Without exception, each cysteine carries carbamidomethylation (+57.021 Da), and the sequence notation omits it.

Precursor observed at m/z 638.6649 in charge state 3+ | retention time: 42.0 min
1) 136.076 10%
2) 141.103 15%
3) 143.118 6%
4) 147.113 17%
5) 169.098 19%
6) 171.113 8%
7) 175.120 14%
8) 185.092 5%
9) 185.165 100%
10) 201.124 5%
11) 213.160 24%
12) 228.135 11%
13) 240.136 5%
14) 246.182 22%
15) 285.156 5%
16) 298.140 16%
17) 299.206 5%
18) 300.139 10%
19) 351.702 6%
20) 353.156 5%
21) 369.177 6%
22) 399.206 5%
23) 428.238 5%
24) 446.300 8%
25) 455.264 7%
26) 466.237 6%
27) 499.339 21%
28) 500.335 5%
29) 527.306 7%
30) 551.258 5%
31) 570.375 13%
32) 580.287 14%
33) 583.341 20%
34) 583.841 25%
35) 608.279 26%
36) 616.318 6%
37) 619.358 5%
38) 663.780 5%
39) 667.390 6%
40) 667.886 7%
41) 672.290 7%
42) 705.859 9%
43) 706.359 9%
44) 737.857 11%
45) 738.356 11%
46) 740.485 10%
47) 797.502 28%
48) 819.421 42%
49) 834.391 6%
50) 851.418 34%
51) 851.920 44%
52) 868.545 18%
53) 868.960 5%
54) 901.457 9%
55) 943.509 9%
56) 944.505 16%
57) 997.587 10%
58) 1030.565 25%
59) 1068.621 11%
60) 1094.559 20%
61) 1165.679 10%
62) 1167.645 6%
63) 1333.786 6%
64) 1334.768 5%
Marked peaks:
185.165	a2
851.920	y16++ isotope
819.421	y16-CH4SO++
851.418	y16++
1030.565	y9-CH4SO
213.160	b2
246.182	y2
1094.559	y9
147.113	y1
738.356	y13++ isotope
228.135	int GGL
737.857	y13++
706.359	y13-CH4SO++ isotope
705.859	y13-CH4SO++
446.300	y4
616.318	y10++
285.156	int GGLG
Interpretation: LVGGLGADHPEM(+15.99)FQSIVK, probability 90%
Chemical formula: C85H136N22O26S; Calculated monoisotopic mass: 1912.9717 Da; Protein: W2 domain-containing protein (FUG_LOCUS465461, A0A2H3HLK7); Protein positions: 343-360; Measured neutral mass: 1912.973 Da; Residues the ladder does not order: L1-V2, G3-L5, G6-D8, P10-Q14, S15-I16
Probable co-eluting peptide: LGINYQKPMAVPAPAEAGGLAPVKR (4+), giving b2 171.113, y1 175.120, y4 499.339, y5 570.375, y7 740.485, y8 797.502, y9 868.545, y10 997.587, y11 1068.621, y12 1165.679

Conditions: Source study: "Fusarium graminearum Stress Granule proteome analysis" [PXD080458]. The sample derives from Fusarium graminearum. Recorded for this sample: extract: stress granule-enriched fraction. Enzymatic digestion was performed using trypsin. Measured on Q Exactive.